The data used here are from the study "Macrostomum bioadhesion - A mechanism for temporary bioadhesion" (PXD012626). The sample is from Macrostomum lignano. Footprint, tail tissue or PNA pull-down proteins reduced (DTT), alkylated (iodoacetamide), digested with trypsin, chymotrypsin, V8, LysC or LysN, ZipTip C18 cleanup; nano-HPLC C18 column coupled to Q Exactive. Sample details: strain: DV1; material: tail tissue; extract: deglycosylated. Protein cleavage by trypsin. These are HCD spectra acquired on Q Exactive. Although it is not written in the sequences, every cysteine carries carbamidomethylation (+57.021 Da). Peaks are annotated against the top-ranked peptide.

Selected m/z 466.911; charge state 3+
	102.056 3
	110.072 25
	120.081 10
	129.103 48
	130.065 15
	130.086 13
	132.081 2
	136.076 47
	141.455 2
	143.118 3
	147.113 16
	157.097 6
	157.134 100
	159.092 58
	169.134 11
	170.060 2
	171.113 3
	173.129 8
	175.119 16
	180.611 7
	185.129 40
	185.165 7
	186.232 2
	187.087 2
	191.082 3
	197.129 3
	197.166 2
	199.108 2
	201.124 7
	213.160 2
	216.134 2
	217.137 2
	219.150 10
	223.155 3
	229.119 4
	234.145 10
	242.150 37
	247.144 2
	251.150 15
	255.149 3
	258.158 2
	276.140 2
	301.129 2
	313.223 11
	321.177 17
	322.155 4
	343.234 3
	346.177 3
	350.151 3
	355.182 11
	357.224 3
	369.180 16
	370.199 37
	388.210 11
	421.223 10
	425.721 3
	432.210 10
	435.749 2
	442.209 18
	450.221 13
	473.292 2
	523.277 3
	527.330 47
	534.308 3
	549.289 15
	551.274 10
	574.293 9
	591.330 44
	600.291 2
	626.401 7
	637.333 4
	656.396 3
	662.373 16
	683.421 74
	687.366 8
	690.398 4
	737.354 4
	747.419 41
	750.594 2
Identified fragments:
| m/z | ion |
|---|---|
| 102.056 | immonium E |
| 110.072 | immonium H |
| 129.103 | y1-H2O |
| 130.086 | y1-NH3 |
| 136.076 | immonium Y |
| 147.113 | y1 |
| 159.092 | immonium W |
| 216.134 | y2-H2O |
| 223.155 | a2 |
| 234.145 | y2 |
| 251.150 | b2 |
| 276.140 | b4++ |
| 321.177 | y3 |
| 369.180 | b5++ |
| 370.199 | b3-H2O |
| 388.210 | b3 |
| 425.721 | b6++ |
| 432.210 | y4-H2O |
| 450.221 | y4 |
| 523.277 | a4 |
| 549.289 | y5 |
| 551.274 | b4 |
| 574.293 | b9-H2O++ |
| 600.291 | int. LHYW |
| 662.373 | y6 |
| 737.354 | b5 |
Likeliest peptide: HLHYWLVESSK
Probability correct: 99%
Elemental formula: C66H95N17O17 | Theoretical neutral mass: 1397.7092 Da | Explained intensity: 39% | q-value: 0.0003 | Neutral mass: 1397.711 Da | Residues the ladder does not order: H1-L2
Probable second peptide in the scan: ALGVGLVM[Oxidation]R/2 at m/z 466.27, with y1 175.119, b2 185.129, b3 242.150, y2 322.155, y3 421.223, y4 534.308, y5 591.330, y6 690.398, y7 747.419